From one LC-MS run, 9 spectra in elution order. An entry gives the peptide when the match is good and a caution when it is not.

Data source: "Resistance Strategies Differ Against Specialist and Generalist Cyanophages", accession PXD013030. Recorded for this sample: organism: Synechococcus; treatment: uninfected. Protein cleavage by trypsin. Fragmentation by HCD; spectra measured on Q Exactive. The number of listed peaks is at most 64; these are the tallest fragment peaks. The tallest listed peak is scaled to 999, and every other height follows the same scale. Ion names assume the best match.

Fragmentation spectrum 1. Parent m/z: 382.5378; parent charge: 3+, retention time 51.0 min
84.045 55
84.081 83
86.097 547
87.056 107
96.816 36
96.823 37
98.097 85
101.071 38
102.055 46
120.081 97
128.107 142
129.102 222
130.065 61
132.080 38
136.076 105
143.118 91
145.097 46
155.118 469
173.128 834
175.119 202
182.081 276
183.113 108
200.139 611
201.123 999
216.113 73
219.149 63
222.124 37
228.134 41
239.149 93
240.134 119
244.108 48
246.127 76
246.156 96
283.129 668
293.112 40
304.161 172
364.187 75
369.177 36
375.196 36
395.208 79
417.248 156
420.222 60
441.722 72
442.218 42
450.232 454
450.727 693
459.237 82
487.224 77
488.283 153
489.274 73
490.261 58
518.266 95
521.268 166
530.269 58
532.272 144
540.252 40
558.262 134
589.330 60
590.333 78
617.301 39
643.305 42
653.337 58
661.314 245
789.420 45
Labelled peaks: 175.12: y1 +R, 246.16: y2 +A, 375.20: y3 +E, 488.28: y4 +L, 487.22: b4, 558.26: b5 +A, 450.23: b8 2+ +VLE, 540.25: b5-H2O, 441.72: b8-NH3 2+, 530.27: a5, 84.05: imm(E-H2O), 86.10: imm(L/I), 87.06: imm(N), 102.06: imm(E)
Peptide: RESNAVLEAR selected as M+1, 90%
Modified residues: none | Matched intensity: 20% | Precursor neutral mass: 1144.592 Da (M+1 peak)

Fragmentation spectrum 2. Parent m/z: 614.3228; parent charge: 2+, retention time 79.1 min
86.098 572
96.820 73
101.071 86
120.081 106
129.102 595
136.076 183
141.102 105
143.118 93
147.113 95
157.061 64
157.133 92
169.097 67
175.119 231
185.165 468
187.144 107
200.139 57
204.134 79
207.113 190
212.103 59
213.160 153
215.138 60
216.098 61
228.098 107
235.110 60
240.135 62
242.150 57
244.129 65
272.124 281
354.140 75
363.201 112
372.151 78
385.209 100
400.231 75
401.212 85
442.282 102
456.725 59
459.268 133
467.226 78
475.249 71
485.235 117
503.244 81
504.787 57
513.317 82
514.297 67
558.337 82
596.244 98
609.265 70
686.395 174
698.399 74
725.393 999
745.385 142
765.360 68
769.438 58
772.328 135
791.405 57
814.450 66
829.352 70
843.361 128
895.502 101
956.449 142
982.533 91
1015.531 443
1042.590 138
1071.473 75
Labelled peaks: 175.12: y1 +R, 400.23: y3 +PQ, 725.39: y6 +PVQ[Deamidated], 363.20: y6 2+, 895.50: y8 +GL, 982.53: y9 +S, 503.24: b6, 157.06: b2-H2O, 228.10: b3-H2O, 372.15: b5-H2O, 485.24: b6-H2O, 475.25: a6, 216.10: ASG internal, 86.10: imm(L/I), 101.07: imm(Q)
Peptide: SSASGLPVQ[Deamidated]PQR, 30%; else SSASGLPVQPQ[Deamidated]R, 25%; else other, 45%
Localization is not certain.
Precursor neutral mass: 1226.631 Da

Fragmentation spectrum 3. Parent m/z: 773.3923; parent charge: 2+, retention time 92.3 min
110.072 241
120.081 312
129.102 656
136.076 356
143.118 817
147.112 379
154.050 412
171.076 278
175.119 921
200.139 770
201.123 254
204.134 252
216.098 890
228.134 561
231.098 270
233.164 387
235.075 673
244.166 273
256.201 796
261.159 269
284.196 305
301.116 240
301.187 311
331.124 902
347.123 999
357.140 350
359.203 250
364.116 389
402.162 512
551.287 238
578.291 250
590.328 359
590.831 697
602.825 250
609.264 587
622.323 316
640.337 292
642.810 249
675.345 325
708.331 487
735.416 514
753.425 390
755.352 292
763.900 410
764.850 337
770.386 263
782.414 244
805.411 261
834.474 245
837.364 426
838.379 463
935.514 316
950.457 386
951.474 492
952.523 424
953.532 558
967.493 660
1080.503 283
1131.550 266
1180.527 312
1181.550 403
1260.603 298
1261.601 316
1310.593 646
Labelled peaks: 175.12: y1 +R, 967.49: y9, 642.81: y12 2+ +ETS, 261.16: b2 +FI, 233.16: a2, 110.07: imm(H), 120.08: imm(F)
Peptide: FIETSPHALTGTDR selected as M+1, 45%; else PVPGRVTMNMC[Carbamidomethyl]RK, 15%; else other, 40%
Another sequence also explains some of the peaks.
Precursor neutral mass: 1544.770 Da (M+1 peak)

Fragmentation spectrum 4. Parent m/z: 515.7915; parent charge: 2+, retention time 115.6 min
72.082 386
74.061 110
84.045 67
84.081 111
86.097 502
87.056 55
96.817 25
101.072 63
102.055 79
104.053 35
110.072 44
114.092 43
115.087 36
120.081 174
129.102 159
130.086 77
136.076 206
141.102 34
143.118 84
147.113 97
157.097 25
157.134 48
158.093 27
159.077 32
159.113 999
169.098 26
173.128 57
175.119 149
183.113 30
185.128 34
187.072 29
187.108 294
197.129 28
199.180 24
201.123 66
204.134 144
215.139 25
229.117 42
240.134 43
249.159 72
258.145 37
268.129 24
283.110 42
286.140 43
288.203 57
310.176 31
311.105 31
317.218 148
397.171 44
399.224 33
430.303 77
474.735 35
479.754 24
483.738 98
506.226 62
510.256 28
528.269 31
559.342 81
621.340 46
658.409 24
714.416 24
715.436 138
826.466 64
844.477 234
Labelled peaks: no assignments
Peptide: no confident match
Precursor neutral mass: 1029.568 Da

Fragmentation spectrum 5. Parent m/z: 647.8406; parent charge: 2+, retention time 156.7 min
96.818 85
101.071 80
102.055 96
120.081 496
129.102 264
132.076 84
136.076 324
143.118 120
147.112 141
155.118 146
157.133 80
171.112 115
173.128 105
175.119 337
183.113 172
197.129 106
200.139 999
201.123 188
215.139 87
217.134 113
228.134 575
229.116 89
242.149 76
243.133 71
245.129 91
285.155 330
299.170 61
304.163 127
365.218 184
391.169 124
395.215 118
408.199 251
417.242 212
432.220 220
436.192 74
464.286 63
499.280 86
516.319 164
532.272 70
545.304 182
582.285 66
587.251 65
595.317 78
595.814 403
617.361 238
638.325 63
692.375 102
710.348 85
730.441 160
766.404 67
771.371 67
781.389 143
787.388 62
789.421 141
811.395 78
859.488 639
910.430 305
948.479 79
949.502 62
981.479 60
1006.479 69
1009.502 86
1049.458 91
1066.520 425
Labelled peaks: no assignments
Peptide: no confident match
Precursor neutral mass: 1293.667 Da

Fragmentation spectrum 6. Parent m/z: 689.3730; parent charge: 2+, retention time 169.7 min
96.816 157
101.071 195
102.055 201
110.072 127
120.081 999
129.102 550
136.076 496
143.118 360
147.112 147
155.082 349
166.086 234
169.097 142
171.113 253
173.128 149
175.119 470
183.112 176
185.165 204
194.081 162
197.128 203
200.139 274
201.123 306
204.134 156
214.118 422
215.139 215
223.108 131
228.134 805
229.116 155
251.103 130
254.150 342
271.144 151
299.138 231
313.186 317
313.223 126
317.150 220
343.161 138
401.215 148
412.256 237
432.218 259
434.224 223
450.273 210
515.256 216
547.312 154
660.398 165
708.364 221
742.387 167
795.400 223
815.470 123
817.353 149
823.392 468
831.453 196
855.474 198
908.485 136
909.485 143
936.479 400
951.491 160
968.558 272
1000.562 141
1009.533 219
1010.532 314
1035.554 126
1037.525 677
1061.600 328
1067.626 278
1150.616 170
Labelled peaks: 175.12: y1 +R, 432.22: y4 +GAE, 708.36: y6 +YL, 823.39: y7 +S[Formyl], 936.48: y8 +L, 1037.53: y9 +T, 1150.62: y10 +I, 228.13: b3 +AGV, 101.07: a2, 200.14: a3, 102.06: imm(E), 136.08: imm(Y)
Peptide: AGVITLS[Formyl]YLGAER, 85%; else other, 15%
Modified residues: formylation on S7 | Error: +1.1 ppm | Matched intensity: 28% | Precursor neutral mass: 1376.731 Da

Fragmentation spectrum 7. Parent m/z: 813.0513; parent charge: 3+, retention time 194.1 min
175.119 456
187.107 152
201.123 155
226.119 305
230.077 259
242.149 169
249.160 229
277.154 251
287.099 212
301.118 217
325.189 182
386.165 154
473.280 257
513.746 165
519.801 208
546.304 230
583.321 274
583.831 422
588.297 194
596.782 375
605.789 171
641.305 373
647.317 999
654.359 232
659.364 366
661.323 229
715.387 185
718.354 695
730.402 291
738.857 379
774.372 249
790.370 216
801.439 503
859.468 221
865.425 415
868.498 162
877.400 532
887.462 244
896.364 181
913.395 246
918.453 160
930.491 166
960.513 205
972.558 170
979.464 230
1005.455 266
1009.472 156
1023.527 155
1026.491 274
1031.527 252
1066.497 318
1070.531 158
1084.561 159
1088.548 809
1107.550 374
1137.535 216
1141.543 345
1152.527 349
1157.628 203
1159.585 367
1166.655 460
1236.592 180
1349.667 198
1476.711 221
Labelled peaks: 175.12: y1 +R, 647.32: y5, 718.35: y6 +A, 865.43: y7 +F, 979.46: y8 +N, 1066.50: y9 +S, 1137.54: y10 +A, 230.08: b2 +ND, 287.10: b3 +G, 386.17: b4 +V, 913.40: b9, 1026.49: b10 +I, 583.32: y5-CH4SO, 654.36: y6-CH4SO
Peptide: NDGVNNADLITTAASNFAPDM[Oxidation]IR selected as M+1, 95%
Modified residues: oxidation on M21 | Matched intensity: 27% | Precursor neutral mass: 2436.132 Da (M+1 peak)

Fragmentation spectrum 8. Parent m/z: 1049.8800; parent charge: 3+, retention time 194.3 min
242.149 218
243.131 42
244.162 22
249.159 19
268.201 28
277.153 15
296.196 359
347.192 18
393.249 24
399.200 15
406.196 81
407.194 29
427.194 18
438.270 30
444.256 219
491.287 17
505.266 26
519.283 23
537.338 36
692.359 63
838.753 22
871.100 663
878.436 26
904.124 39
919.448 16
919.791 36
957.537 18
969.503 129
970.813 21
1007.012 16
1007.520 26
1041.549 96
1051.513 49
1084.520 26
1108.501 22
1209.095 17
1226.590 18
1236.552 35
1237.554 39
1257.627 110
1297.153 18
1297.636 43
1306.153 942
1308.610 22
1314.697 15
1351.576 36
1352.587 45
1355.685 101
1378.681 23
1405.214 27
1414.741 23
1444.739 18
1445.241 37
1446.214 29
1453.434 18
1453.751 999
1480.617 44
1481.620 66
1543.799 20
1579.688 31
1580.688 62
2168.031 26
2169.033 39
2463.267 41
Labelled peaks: no assignments
Peptide: none found
Precursor neutral mass: 3146.618 Da

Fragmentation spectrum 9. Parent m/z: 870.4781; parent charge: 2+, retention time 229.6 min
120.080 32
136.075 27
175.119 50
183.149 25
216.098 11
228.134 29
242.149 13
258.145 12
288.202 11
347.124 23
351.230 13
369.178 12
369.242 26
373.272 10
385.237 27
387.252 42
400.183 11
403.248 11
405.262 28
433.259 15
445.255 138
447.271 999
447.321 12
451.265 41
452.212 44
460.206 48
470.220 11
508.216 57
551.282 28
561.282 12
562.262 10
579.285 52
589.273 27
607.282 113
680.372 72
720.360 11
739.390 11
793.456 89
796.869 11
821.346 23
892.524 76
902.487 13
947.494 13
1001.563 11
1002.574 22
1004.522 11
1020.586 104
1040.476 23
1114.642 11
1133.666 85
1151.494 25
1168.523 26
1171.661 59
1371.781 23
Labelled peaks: 175.12: y1 +R, 902.49: y8, 1001.56: y9 +V, 1114.64: y10 +L, 1171.66: y11 +G, 1371.78: y13 +TV, 369.18: b3 +[Carbamidomethyl]-DPV, 470.22: b4 +T, 739.39: b7 +VGL, 452.21: b4-H2O, 551.28: b5-H2O
Peptide: [Carbamidomethyl]-DPVTVGLVESLDLVAR, 35%; else other, 65%
Precursor neutral mass: 1738.942 Da